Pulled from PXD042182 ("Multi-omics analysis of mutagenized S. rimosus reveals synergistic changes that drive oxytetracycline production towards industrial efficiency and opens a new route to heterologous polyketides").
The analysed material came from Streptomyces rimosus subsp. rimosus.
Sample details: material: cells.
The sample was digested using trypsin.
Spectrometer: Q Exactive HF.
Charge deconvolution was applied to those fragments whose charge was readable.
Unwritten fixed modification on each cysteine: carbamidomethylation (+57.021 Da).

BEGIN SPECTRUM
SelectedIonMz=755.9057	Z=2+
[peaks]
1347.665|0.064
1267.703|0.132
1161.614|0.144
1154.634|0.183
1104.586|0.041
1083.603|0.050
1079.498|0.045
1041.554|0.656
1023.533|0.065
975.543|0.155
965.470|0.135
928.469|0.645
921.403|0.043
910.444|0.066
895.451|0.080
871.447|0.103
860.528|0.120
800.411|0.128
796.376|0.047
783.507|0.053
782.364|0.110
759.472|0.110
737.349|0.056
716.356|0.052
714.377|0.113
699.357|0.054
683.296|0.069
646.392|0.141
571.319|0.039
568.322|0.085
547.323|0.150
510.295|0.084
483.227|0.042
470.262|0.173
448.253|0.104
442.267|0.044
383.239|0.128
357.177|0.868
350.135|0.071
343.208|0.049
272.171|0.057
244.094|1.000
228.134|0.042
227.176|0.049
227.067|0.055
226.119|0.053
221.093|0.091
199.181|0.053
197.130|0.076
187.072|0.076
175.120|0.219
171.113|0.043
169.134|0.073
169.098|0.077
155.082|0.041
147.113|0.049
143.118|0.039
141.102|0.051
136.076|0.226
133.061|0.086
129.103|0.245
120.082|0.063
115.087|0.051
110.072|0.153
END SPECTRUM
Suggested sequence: DQLILGATMGQHVK
Certainty: very high, 99%
Other contenders: none
Modified residues: none; Elemental formula: C65H111N19O20S; Calculated monoisotopic mass: 1509.7973 Da; Error: -0.3 ppm; Bond coverage: 10 of 13; Source protein: D-alanyl-D-alanine carboxypeptidase DacF (dacF, A0ABY3Z4N3); Location: 807-820; Taxon: Streptomyces rimosus; Stretches of unproven order: D1-Q2, G10-Q11, H12-V13
Assigned peaks: 147.113 y1 | 383.239 y3 | 568.322 y5 | 699.357 y6 | 800.411 y7 | 871.447 y8 | 928.469 y9 | 1041.554 y10 | 1154.634 y11 | 244.094 b2 | 357.177 b3 | 470.262 b4 | 129.103 y1-H2O | 1023.533 y10-H2O | 227.067 b2-NH3 | 1347.665 b13-NH3 | 442.267 a4 | 143.118 LG-CO internal | 171.113 LG internal | 199.181 LI-CO internal | 227.176 LI internal | 110.072 imm H